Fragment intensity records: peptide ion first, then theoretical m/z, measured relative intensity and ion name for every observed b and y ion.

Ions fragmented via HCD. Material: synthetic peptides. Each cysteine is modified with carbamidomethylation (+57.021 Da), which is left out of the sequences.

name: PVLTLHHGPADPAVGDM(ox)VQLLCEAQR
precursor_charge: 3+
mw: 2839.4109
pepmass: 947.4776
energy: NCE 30
MZ: [1017.51, 1138.60, 569.80, 776.37, 889.46, 653.85, 663.29, 789.41, 1116.58, 1435.67, 862.92, 197.13, 374.21, 618.33, 661.40, 703.38, 851.92, 175.12, 503.26, 798.46, 976.49, 310.21, 1306.69, 1405.76, 912.46, 1263.62, 731.89, 855.48, 303.18]
abundance: [999, 957, 914, 808, 786, 617, 617, 383, 319, 319, 298, 276, 255, 255, 213, 213, 213, 191, 191, 191, 170, 149, 149, 128, 85, 85, 64, 64, 42]
ion: ["y8", "b11", "b11++", "y6", "y7", "b13++", "y5", "b16++", "y9", "y12", "b17++", "b2", "y3", "b12++", "b6", "b14++", "y15++", "y1", "y4", "b7", "b19++", "b3", "b13", "b14", "b18++", "y10", "b15++", "b8", "y2"]

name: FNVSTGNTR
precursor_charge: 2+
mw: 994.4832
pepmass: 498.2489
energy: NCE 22
MZ: [635.31, 262.12, 734.38, 548.28, 361.19, 447.23, 848.42, 448.22, 367.69, 276.17, 424.71, 549.27, 390.21, 175.12]
abundance: [999, 889, 609, 330, 300, 190, 80, 60, 50, 40, 40, 40, 30, 20]
ion: ["y6", "b2", "y7", "y5", "b3", "y4", "y8", "b4", "y7++", "y2", "y8++", "b5", "y3", "y1"]

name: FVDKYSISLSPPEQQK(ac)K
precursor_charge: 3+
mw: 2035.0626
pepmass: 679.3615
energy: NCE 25
MZ: [448.75, 896.48, 799.43, 1140.59, 492.26, 983.52, 940.48, 570.80, 1053.56, 853.45, 400.22, 702.38, 147.11, 247.14, 619.33, 895.47, 470.74, 527.28, 740.36]
abundance: [999, 440, 210, 160, 140, 100, 90, 60, 60, 50, 40, 40, 30, 30, 30, 30, 20, 20, 20]
ion: ["y7++", "y7", "y6", "b10", "y8++", "y8", "b8", "b10++", "b9", "b7", "y6++", "y5", "y1", "b2", "b11++", "y15++", "b8++", "b9++", "b6"]

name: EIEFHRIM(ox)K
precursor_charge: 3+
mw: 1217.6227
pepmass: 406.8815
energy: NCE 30
MZ: [406.71, 350.70, 147.11, 424.23, 488.76, 700.39, 294.15, 563.33, 243.13, 282.17]
abundance: [999, 539, 500, 410, 250, 190, 160, 150, 80, 70]
ion: ["b6++", "y5++", "y1", "y6++", "y7++", "y5", "y2", "y4", "b2", "y4++"]

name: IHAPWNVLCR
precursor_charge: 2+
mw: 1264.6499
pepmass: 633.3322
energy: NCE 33
MZ: [944.48, 251.15, 322.19, 1015.51, 576.79, 472.74, 847.42, 175.12, 661.35, 448.23, 508.26, 547.30, 335.15, 1152.57]
abundance: [999, 839, 609, 609, 150, 70, 60, 50, 50, 30, 30, 30, 20, 10]
ion: ["y7", "b2", "b3", "y8", "y9++", "y7++", "y6", "y1", "y5", "y3", "y8++", "y4", "y2", "y9"]